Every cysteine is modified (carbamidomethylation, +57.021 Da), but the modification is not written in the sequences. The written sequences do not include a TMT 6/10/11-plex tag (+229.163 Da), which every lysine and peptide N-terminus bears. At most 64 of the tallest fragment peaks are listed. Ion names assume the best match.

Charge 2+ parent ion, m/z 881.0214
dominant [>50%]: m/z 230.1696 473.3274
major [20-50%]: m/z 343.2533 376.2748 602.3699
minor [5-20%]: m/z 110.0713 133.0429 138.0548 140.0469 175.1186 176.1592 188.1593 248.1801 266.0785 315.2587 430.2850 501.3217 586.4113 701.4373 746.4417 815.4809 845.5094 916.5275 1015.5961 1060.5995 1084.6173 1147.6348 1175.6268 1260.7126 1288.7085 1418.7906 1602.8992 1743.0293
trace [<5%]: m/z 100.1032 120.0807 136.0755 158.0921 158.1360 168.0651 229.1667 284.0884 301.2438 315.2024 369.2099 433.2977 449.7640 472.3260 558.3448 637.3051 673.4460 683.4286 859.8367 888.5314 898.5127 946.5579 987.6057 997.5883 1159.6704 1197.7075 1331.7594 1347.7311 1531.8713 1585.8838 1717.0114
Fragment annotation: intact tag at 230.17 | y2 at 473.33 | b4 at 602.37 | y1 at 376.27 | b1 at 343.25 | y4 at 746.44 | b7 at 916.53 | b9 at 1175.63 | b2 at 430.29 | b5 at 701.44 | b3 at 501.32 | b6 at 815.48 | b8 at 1015.60 | b10 at 1288.71 | a1 at 315.26 | y3 at 586.41 | y7 at 1060.60 | y9 at 1260.71 | y11 at 1418.79 | y5 at 845.51 | a9 at 1147.63 | C(cam) immonium at 133.04 | a5 at 673.45 | y8 at 1159.67 | b8-H2O at 997.59 | y6 at 946.56 | b5-H2O at 683.43 | a7 at 888.53 | a8 at 987.61 | b7-H2O at 898.51 | y10 at 1331.76
Rank 1: LSATVNTVCLPK [0.99]
Calculated mass: 1760.0272 Da | Precursor mass error: +0.6 ppm | Share of listed intensity explained: 72% | Bonds covered: 11 of 11 | Organism: Nematostella vectensis | Neutral mass: 1760.028 Da | Stretches of unproven order: none

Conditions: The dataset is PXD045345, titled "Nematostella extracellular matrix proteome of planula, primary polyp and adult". Derived from Nematostella vectensis. Recorded for this sample: material: decellularized mesoglea (extracellular matrix). For digestion, trypsin was used. Acquired on Q Exactive.